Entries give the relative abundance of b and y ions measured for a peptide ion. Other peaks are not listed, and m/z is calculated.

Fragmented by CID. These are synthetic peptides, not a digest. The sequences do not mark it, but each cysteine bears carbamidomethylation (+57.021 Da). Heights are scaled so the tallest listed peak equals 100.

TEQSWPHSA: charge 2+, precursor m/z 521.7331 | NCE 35
177.087	1	y(2)
206.103	1	y(4)++
231.098	35	b(2)
299.143	2	y(5)++
314.146	8	y(3)
359.156	13	b(3)
406.688	38	y(7)++
411.199	100	y(4)
433.693	3	b(7)++
446.188	16	b(4)
471.209	6	y(8)++
477.209	13	b(8)++
597.278	29	y(5)
632.267	29	b(5)
684.310	44	y(6)
729.320	2	b(6)
812.369	62	y(7)
866.379	2	b(7)
941.411	1	y(8)
953.411	1	b(8)

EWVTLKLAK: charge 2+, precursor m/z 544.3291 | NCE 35
218.150	7	y(2)
230.168	1	y(4)++
316.129	26	b(2)
331.234	16	y(3)
337.234	5	y(6)++
379.216	1	b(6)++
386.768	14	y(7)++
415.198	8	b(3)
459.329	28	y(4)
471.276	6	b(8)++
479.808	69	y(8)++
516.245	13	b(4)
572.413	19	y(5)
629.329	8	b(5)
673.461	93	y(6)
757.424	2	b(6)
772.529	100	y(7)
870.508	8	b(7)
941.545	16	b(8)
958.608	1	y(8)

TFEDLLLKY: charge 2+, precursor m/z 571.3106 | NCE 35
182.081	40	y(1)
249.123	9	b(2)
310.176	19	y(2)
325.218	1	y(5)++
378.166	10	b(3)
423.260	21	y(3)
447.253	6	y(7)++
480.774	100	b(8)++
493.193	11	b(4)
520.787	5	y(8)++
536.344	11	y(4)
606.277	3	b(5)
649.428	4	y(5)
719.361	14	b(6)
764.455	10	y(6)
832.445	54	b(7)
893.498	28	y(7)
960.540	72	b(8)

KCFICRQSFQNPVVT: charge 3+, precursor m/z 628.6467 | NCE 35
219.134	4	y(2)
275.146	1	b(4)++
289.133	1	b(2)
318.202	1	y(3)
355.162	1	b(5)++
415.255	2	y(4)
433.212	1	b(6)++
436.201	1	b(3)
497.241	1	b(7)++
529.298	2	y(5)
540.758	2	b(8)++
549.285	1	b(4)
588.312	2	y(10)++
657.357	1	y(6)
668.327	1	y(11)++
678.321	3	b(10)++
709.316	1	b(5)
735.342	20	b(11)++
783.869	2	b(12)++
798.404	7	y(13)++
804.425	2	y(7)
833.403	100	b(13)++
865.417	1	b(6)
878.419	2	y(14)++
882.937	78	b(14)++
891.457	1	y(8)
993.476	1	b(7)
1019.516	1	y(9)
1080.508	1	b(8)
1175.617	1	y(10)
1227.576	1	b(9)
1448.731	1	y(12)

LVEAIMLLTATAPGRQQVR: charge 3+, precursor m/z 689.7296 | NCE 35
213.160	8	b(2)
274.187	1	y(2)
342.202	4	b(3)
372.217	1	y(6)++
402.246	2	y(3)
413.239	12	b(4)
420.744	26	y(7)++
456.262	30	y(8)++
506.786	15	y(9)++
526.324	20	b(5)
530.305	4	y(4)
542.305	29	y(10)++
592.828	30	y(11)++
649.370	59	y(12)++
657.364	20	b(6)
705.912	41	y(13)++
743.427	2	y(6)
769.442	4	b(15)++
770.448	15	b(7)
771.433	100	y(14)++
827.975	57	y(15)++
833.471	9	b(16)++
840.480	5	y(7)
863.493	40	y(16)++
883.532	20	b(8)
911.517	10	y(8)
947.035	3	b(18)++
977.549	8	y(18)++
984.580	7	b(9)
1055.617	4	b(10)
1156.665	7	b(11)
1184.649	1	y(11)
1297.734	1	y(12)
1381.776	1	b(14)

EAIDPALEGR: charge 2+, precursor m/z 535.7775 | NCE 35
175.119	1	y(1)
201.087	6	b(2)
232.140	17	y(2)
273.156	1	y(5)++
314.171	5	b(3)
321.682	28	y(6)++
361.183	44	y(3)
379.196	18	y(7)++
429.198	11	b(4)
435.738	11	y(8)++
471.256	1	y(9)++
474.267	19	y(4)
526.251	8	b(5)
545.304	6	y(5)
597.288	1	b(6)
642.357	100	y(6)
710.372	4	b(7)
757.384	44	y(7)
839.415	3	b(8)
870.468	10	y(8)
896.436	1	b(9)
941.505	1	y(9)

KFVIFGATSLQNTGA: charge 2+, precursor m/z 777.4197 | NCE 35
248.124	6	y(3)
276.171	5	b(2)
362.167	13	y(4)
375.239	25	b(3)
382.229	1	b(7)++
476.269	1	b(9)++
488.323	79	b(4)
490.226	25	y(5)
596.840	3	b(11)++
603.310	17	y(6)
635.392	78	b(5)
653.861	23	b(12)++
690.342	42	y(7)
692.413	15	b(6)
704.385	80	b(13)++
732.896	39	b(14)++
763.450	83	b(7)
791.389	34	y(8)
862.427	9	y(9)
864.498	63	b(8)
919.448	58	y(10)
951.530	24	b(9)
1064.614	70	b(10)
1066.516	100	y(11)
1179.600	47	y(12)
1192.672	82	b(11)
1278.669	4	y(13)
1306.715	30	b(12)
1407.763	2	b(13)
1425.737	1	y(14)

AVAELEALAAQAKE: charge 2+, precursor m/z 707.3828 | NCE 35
242.150	1	b(3)
276.155	17	y(2)
347.193	19	y(3)
371.193	6	b(4)
401.227	1	y(8)++
465.748	1	y(9)++
475.251	33	y(4)
484.277	11	b(5)
522.290	1	y(10)++
546.288	72	y(5)
586.812	1	y(11)++
613.319	21	b(6)
617.325	59	y(6)
633.856	67	b(13)++
671.864	1	y(13)++
684.356	27	b(7)
730.409	23	y(7)
797.440	91	b(8)
801.446	24	y(8)
868.477	88	b(9)
930.489	26	y(9)
939.515	76	b(10)
1043.573	11	y(10)
1067.573	31	b(11)
1138.610	100	b(12)
1172.616	5	y(11)
1243.653	7	y(12)
1266.705	15	b(13)

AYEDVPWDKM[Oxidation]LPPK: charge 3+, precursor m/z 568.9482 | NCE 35
171.113	1	y(3)++
235.108	9	b(2)
244.166	1	y(2)
301.173	1	y(5)++
341.218	1	y(3)
364.150	2	b(3)
365.220	1	y(6)++
422.733	1	y(7)++
454.302	1	y(4)
479.177	2	b(4)
515.773	1	y(8)++
564.299	1	y(9)++
578.246	1	b(5)
601.338	1	y(5)
613.834	7	y(10)++
626.271	1	b(10)++
671.347	22	y(11)++
675.298	1	b(6)
682.813	1	b(11)++
729.433	1	y(6)
731.340	1	b(12)++
735.869	100	y(12)++
779.866	1	b(13)++
817.400	4	y(13)++
844.460	1	y(7)
861.378	1	b(7)
976.405	1	b(8)
1030.539	1	y(8)
1104.500	1	b(9)
1127.592	1	y(9)
1364.619	1	b(11)
1558.725	1	b(13)